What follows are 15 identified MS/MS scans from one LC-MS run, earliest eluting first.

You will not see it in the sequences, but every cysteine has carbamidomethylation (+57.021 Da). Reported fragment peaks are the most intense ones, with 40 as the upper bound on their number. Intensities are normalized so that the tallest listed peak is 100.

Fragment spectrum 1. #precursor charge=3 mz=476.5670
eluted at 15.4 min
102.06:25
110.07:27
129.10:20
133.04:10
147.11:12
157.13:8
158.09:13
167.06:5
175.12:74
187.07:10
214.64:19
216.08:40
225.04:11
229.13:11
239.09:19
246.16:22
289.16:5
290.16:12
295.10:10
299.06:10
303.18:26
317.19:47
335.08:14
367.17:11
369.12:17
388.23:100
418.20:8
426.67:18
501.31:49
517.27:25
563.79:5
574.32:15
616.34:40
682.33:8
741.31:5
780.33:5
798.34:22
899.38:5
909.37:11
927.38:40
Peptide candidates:
* TGAHTTDGGELAAAR - 99%
Elemental formula: C57H94N20O23; Precursor mass error: -0.6 ppm; Explained intensity: 57%; Observed mass: 1426.679 Da
Matched peaks: immonium E = 102.06, immonium H = 110.07, y1-NH3 = 158.09, y1 = 175.12, internal-GE = 187.07, y2-NH3 = 229.13, y2 = 246.16, y3 = 317.19, b4 = 367.17, y4 = 388.23, y5 = 501.31, b8 = 741.31, b9-H2O = 780.33, b9 = 798.34, a10 = 899.38, b10-H2O = 909.37, b10 = 927.38

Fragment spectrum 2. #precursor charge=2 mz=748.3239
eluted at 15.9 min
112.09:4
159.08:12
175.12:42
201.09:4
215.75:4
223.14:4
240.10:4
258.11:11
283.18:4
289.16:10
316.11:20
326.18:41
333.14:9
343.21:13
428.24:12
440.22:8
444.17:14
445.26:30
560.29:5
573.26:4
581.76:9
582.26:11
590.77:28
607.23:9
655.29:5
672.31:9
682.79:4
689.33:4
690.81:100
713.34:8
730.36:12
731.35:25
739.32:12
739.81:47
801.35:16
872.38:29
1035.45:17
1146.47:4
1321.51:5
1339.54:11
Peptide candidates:
* DAEQYAEEDRNR - 99%
Elemental formula: C59H90N20O26; Precursor mass error: -0.2 ppm; Explained intensity: 76%; Observed mass: 1494.633 Da
Matched peaks: immonium R-NH3 = 112.09, a2 = 159.08, y1 = 175.12, internal-AE = 201.09, internal-EQ-H2O = 240.10, internal-EQ = 258.11, y2 = 289.16, b3 = 316.11, y3-NH3 = 428.24, b4 = 444.17, y3 = 445.26, y4 = 560.29, y9-H2O 2+ = 581.76, y9-NH3 2+ = 582.26, y9 2+ = 590.77, b5 = 607.23, y10 2+ = 655.29, y5-NH3 = 672.31, y5 = 689.33, y11 2+ = 690.81, parent-H2O 2+ = 739.32, parent-NH3 2+ = 739.81, y6-NH3 = 801.35, y7-NH3 = 872.38, y8-NH3 = 1035.45, b11 = 1321.51

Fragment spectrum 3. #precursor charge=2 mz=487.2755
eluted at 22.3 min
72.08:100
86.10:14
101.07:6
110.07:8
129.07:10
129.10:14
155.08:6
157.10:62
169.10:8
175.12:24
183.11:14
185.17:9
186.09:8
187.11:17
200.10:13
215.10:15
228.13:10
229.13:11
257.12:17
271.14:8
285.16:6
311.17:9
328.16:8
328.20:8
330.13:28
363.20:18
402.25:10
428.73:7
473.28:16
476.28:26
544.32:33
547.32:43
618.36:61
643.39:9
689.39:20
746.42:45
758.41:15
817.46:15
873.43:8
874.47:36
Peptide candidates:
* VGAGAAALSTR - 99%
Elemental formula: C40H72N14O14; Precursor mass error: +1.2 ppm; Explained intensity: 71%; Observed mass: 972.536 Da
Matched peaks: immonium V = 72.08, immonium L/I = 86.10, internal-GA-CO = 101.07, internal-GA = 129.07, a2 = 129.10, b2 = 157.10, y1 = 175.12, internal-GAG = 186.09, internal-AGA = 200.10, b3 = 228.13, internal-GAGA = 257.12, internal-AGAA = 271.14, b4 = 285.16, y3 = 363.20, y10-H2O 2+ = 428.73, y4 = 476.28, y5 = 547.32, y6 = 618.36, y7 = 689.39, y8 = 746.42, y9 = 817.46, y10 = 874.47

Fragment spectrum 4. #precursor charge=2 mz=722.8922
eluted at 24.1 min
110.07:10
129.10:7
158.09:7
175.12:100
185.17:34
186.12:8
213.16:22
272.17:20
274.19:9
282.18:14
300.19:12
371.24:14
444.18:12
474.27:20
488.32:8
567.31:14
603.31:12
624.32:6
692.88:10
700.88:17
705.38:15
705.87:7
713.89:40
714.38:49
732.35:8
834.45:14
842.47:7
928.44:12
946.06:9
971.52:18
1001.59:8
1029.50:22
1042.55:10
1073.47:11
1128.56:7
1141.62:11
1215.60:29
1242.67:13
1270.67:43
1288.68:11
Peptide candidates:
* VLSVTGREEAVER - 99%
Elemental formula: C60H105N19O22; Precursor mass error: +1.2 ppm; Explained intensity: 68%; Observed mass: 1443.770 Da
Matched peaks: y1-NH3 = 158.09, y1 = 175.12, a2 = 185.17, b2 = 213.16, b3-H2O = 282.18, b3 = 300.19, y4 = 474.27, y5 = 603.31, parent-H2O 2+ = 713.89, parent-NH3 2+ = 714.38, y6 = 732.35, b8 = 842.47, b9 = 971.52, y9-NH3 = 1029.50, b10 = 1042.55, y10-NH3 = 1128.56, b11 = 1141.62, y11-NH3 = 1215.60, a12 = 1242.67, b12 = 1270.67

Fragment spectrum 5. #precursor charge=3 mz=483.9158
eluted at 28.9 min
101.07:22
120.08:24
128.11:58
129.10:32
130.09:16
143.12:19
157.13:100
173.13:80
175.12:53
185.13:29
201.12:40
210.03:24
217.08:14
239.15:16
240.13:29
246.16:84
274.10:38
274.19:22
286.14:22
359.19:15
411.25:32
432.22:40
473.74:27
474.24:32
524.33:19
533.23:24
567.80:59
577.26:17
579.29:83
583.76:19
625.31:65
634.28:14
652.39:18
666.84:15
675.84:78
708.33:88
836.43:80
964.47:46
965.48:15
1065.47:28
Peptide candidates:
* VTDGLQKEFGEAR - 99%
Elemental formula: C62H100N18O22; Precursor mass error: -0.3 ppm; Explained intensity: 61%; Observed mass: 1448.726 Da
Matched peaks: immonium Q = 101.07, immonium F = 120.08, a2 = 173.13, y1 = 175.12, b2 = 201.12, internal-TD = 217.08, y2 = 246.16, internal-TDG = 274.10, internal-DGL = 286.14, y4 = 432.22, y8-H2O 2+ = 473.74, y8-NH3 2+ = 474.24, y10 2+ = 567.80, y5 = 579.29, y11 2+ = 625.31, y12-H2O 2+ = 666.84, y12 2+ = 675.84, y6 = 708.33, y7 = 836.43

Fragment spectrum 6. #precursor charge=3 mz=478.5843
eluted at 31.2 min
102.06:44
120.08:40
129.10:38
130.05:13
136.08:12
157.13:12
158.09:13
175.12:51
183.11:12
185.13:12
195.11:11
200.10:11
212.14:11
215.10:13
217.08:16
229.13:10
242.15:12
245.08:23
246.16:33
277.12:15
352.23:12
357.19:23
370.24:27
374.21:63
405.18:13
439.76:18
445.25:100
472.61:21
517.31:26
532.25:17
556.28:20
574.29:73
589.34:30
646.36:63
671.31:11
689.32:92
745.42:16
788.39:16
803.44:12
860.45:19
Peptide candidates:
* KLQFEVDEAQAR - 99%
Elemental formula: C62H100N18O21; Precursor mass error: +0.0 ppm; Explained intensity: 78%; Observed mass: 1432.731 Da
Matched peaks: immonium E = 102.06, immonium F = 120.08, y1-NH3 = 158.09, y1 = 175.12, internal-AQ = 200.10, internal-VD = 215.10, internal-DE-CO = 217.08, y2-NH3 = 229.13, internal-LQ = 242.15, internal-DE = 245.08, y2 = 246.16, b3-H2O = 352.23, y3-NH3 = 357.19, b3 = 370.24, y3 = 374.21, internal-QFE = 405.18, y4 = 445.25, b4 = 517.31, y5-H2O = 556.28, y5 = 574.29, b5 = 646.36, y6-H2O = 671.31, y6 = 689.32, b6 = 745.42, y7 = 788.39, b7 = 860.45

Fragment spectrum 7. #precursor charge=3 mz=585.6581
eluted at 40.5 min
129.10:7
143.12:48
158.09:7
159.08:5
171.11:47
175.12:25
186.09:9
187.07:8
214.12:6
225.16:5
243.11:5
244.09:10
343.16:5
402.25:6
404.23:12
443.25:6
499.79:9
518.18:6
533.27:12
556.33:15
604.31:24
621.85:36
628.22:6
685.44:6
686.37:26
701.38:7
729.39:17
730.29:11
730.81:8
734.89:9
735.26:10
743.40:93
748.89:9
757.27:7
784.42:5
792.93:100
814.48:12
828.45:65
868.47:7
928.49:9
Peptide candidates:
* VAVNEMLIRPTEQVR - 99%
Elemental formula: C75H131N23O23S; Precursor mass error: +0.9 ppm; Explained intensity: 75%; Observed mass: 1753.952 Da
Matched peaks: a2 = 143.12, y1-NH3 = 158.09, b2 = 171.11, y1 = 175.12, internal-VN = 214.12, internal-NE = 244.09, internal-VNE = 343.16, y3 = 402.25, y7 2+ = 443.25, y8 2+ = 499.79, y9 2+ = 556.33, y10 2+ = 621.85, y11 2+ = 686.37, y6 = 729.39, y12-NH3 2+ = 734.89, y12 2+ = 743.40, y13-NH3 2+ = 784.42, y13 2+ = 792.93, y14 2+ = 828.45, y7-NH3 = 868.47

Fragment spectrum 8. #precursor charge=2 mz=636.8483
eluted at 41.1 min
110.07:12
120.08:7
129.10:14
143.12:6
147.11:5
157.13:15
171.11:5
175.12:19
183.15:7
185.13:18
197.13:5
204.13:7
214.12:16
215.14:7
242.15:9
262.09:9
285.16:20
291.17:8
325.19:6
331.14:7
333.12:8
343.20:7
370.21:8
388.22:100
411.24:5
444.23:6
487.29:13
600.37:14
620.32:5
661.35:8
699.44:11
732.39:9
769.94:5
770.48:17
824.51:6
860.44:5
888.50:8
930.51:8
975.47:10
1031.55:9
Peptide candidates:
* AGITCAVLVPSGK - 90%
Elemental formula: C55H97N15O17S; Precursor mass error: -6.8 ppm; Explained intensity: 62%; Observed mass: 1271.682 Da
Matched peaks: y1-H2O = 129.10, internal-GI-CO = 143.12, y1 = 147.11, internal-GI = 171.11, internal-VP = 197.13, y2 = 204.13, internal-IT = 215.14, b3 = 242.15, internal-TC = 262.09, y3 = 291.17, b4-H2O = 325.19, internal-CAV = 331.14, internal-TCA = 333.12, b4 = 343.20, y4-H2O = 370.21, y4 = 388.22, internal-CAVL = 444.23, y5 = 487.29, y6 = 600.37, y7 = 699.44, y8 = 770.48, y9 = 930.51, y10 = 1031.55
Likely co-fragmented peptide: ALLDQAGASLGEK (2+), giving b2 = 185.13, y7 = 661.35, y8 = 732.39, y9 = 860.44, y10 = 975.47

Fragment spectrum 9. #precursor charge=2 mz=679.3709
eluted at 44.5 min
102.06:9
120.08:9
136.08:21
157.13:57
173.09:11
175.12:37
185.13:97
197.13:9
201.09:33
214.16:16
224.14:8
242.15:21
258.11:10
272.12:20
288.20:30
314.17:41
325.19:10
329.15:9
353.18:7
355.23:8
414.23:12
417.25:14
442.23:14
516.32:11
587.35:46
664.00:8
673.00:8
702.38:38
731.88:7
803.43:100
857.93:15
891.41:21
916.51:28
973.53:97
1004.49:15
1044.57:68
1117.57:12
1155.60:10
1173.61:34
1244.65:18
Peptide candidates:
* IAEAGLTDAVEIR - 99%
Elemental formula: C58H100N16O21; Precursor mass error: +1.7 ppm; Explained intensity: 81%; Observed mass: 1356.727 Da
Matched peaks: immonium E = 102.06, a2 = 157.13, internal-AE-CO = 173.09, y1 = 175.12, b2 = 185.13, internal-AE = 201.09, internal-EAG = 258.11, internal-AEA = 272.12, y2 = 288.20, b3 = 314.17, internal-AEAG = 329.15, a5 = 414.23, y3 = 417.25, b5 = 442.23, y4 = 516.32, y5 = 587.35, y6 = 702.38, y7 = 803.43, y8 = 916.51, y9 = 973.53, y10 = 1044.57, y11-H2O = 1155.60, y11 = 1173.61, y12 = 1244.65
Likely co-fragmented peptide: QLILGDNLDTEK (2+), giving b2 = 242.15, b3 = 355.23, y8 = 891.41, y9 = 1004.49, y10 = 1117.57

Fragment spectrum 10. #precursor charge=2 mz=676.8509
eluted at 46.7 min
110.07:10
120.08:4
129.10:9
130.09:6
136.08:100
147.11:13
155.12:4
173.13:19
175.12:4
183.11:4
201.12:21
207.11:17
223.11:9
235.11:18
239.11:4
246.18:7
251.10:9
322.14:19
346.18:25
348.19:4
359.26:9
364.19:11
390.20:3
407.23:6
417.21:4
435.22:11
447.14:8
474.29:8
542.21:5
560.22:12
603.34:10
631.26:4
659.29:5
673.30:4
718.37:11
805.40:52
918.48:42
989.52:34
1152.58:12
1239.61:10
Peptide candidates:
* LSYALSDEDLVK - 99%
Elemental formula: C60H97N13O22; Precursor mass error: +0.1 ppm; Explained intensity: 89%; Observed mass: 1351.687 Da
Matched peaks: y1-H2O = 129.10, y1-NH3 = 130.09, immonium Y = 136.08, y1 = 147.11, a2 = 173.13, b2-H2O = 183.11, b2 = 201.12, internal-YA-CO = 207.11, internal-SY-CO = 223.11, internal-YA = 235.11, y2 = 246.18, internal-SY = 251.10, internal-SYA = 322.14, b3-H2O = 346.18, internal-YAL = 348.19, y3 = 359.26, b3 = 364.19, a4 = 407.23, b4-H2O = 417.21, b4 = 435.22, internal-SDED = 447.14, y4 = 474.29, y5 = 603.34, y6 = 718.37, y7 = 805.40, y8 = 918.48, y9 = 989.52, y10 = 1152.58, y11 = 1239.61

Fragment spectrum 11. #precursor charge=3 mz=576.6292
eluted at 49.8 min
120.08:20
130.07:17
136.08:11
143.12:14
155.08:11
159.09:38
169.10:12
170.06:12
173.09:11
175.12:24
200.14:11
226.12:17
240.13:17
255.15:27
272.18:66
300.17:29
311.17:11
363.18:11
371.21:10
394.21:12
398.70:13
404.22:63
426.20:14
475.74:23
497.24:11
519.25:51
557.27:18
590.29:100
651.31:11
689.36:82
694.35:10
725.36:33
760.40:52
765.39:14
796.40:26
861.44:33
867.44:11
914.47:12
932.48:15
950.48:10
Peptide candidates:
* WLAADPAAATAVADASAR - 99%
Elemental formula: C75H118N22O25; Precursor mass error: +1.1 ppm; Explained intensity: 74%; Observed mass: 1726.866 Da
Matched peaks: internal-AT-H2O = 155.08, immonium W = 159.09, internal-PA = 169.10, internal-AT = 173.09, y1 = 175.12, internal-PAA = 240.13, a2 = 272.18, b2 = 300.17, internal-PAAA = 311.17, b3 = 371.21, y4 = 404.22, y5 = 519.25, b5 = 557.27, y6 = 590.29, y7 = 689.36, b7 = 725.36, y8 = 760.40, b8 = 796.40, y9 = 861.44, b9 = 867.44, y10-H2O = 914.47, y10 = 932.48

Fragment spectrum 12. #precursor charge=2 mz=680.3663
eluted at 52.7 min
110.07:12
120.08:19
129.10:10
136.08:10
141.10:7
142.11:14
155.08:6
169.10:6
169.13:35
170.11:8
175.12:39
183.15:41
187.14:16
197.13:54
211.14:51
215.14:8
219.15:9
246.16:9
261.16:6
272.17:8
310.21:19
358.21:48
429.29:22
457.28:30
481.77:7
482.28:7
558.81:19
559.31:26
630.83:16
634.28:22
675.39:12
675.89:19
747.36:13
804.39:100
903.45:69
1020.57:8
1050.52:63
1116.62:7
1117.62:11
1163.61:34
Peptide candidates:
* VPLFVGLSEQDR - 99%
Elemental formula: C61H98N16O19; Precursor mass error: -1.0 ppm; Explained intensity: 74%; Observed mass: 1358.718 Da
Matched peaks: immonium F = 120.08, a2 = 169.13, y1 = 175.12, internal-PL-CO = 183.15, b2 = 197.13, internal-PL = 211.14, internal-LF = 261.16, b3 = 310.21, internal-PLF = 358.21, a4 = 429.29, b4 = 457.28, y11 2+ = 630.83, y5 = 634.28, y6 = 747.36, y7 = 804.39, y8 = 903.45, y9 = 1050.52, y10 = 1163.61

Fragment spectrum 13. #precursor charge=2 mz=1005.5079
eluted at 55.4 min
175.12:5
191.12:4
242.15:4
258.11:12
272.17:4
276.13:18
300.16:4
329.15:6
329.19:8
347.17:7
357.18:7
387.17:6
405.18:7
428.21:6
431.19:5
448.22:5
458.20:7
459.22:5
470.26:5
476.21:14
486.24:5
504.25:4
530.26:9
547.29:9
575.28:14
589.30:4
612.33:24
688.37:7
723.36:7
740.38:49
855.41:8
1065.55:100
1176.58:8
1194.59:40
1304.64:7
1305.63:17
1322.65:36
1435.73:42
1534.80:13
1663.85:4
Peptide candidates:
* AFGAEVLQEPIDQPWGPR - 99%
Elemental formula: C92H136N24O27; Precursor mass error: +0.3 ppm; Explained intensity: 91%; Observed mass: 2009.001 Da
Matched peaks: y1 = 175.12, a2 = 191.12, internal-LQ = 242.15, internal-QE = 258.11, y2 = 272.17, b3 = 276.13, internal-AEV = 300.16, y3 = 329.19, b4 = 347.17, internal-IDQ = 357.18, internal-FGAE = 405.18, a5 = 448.22, b5-H2O = 458.20, internal-EVLQ = 470.26, b5 = 476.21, a6 = 547.29, b6 = 575.28, y5 = 612.33, b7 = 688.37, y6-NH3 = 723.36, y6 = 740.38, y7 = 855.41, y9 = 1065.55, y10-H2O = 1176.58, y10 = 1194.59, y11-H2O = 1304.64, y11-NH3 = 1305.63, y11 = 1322.65, y12 = 1435.73, y13 = 1534.80, y14 = 1663.85

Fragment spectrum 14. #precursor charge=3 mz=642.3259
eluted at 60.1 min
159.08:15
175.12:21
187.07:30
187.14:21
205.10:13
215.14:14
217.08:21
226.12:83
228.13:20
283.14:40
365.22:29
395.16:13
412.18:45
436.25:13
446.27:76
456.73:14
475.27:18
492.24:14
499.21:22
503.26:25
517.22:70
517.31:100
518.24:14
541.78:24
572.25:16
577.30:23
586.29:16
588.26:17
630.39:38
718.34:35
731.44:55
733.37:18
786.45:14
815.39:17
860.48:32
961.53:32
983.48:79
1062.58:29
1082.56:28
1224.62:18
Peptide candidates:
* VGALDFDPPAVAALAPQGES - 90%
Elemental formula: C86H133N21O29; Precursor mass error: -1.0 ppm; Explained intensity: 37%; Observed mass: 1923.956 Da
Matched peaks: y2-H2O = 217.08, b3 = 228.13, internal-PQG = 283.14, internal-PPAV = 365.22, internal-PQGE = 412.18, internal-PPAVA = 436.25, y5-H2O = 499.21, y5 = 517.22, y6 = 588.26, b7 = 718.34, b8 = 815.39, b10 = 983.48, b11 = 1082.56, b13 = 1224.62

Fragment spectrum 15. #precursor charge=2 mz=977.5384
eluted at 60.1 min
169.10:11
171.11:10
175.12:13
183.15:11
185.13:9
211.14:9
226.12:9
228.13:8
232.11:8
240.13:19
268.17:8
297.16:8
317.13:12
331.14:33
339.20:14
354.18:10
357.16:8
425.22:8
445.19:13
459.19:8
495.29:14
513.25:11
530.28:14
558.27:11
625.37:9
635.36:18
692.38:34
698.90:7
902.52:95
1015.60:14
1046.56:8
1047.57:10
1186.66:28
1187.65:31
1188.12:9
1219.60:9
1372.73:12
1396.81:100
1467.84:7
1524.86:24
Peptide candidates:
* LGCVGAPLGNLPLGPLFMK - 99%
Elemental formula: C90H148N22O22S2; Precursor mass error: +2.2 ppm; Explained intensity: 73%; Observed mass: 1953.062 Da
Matched peaks: internal-AP = 169.10, b2 = 171.11, internal-PL-CO = 183.15, internal-PL = 211.14, internal-GAP = 226.12, internal-NL = 228.13, internal-PLG = 268.17, internal-GCV = 317.13, b3 = 331.14, internal-GAPL = 339.20, y3 = 425.22, internal-PLGNL = 495.29, a6 = 530.28, b6 = 558.27, internal-PLGPLF = 625.37, y5 = 635.36, y6 = 692.38, y13 2+ = 698.90, y8 = 902.52, y9 = 1015.60, y11 = 1186.66, y13 = 1396.81, y14 = 1467.84, y15 = 1524.86

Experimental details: The material is from Frankia alni ACN14a. Proteins were proteolysed with trypsin. Instrument for these spectra: Q Exactive.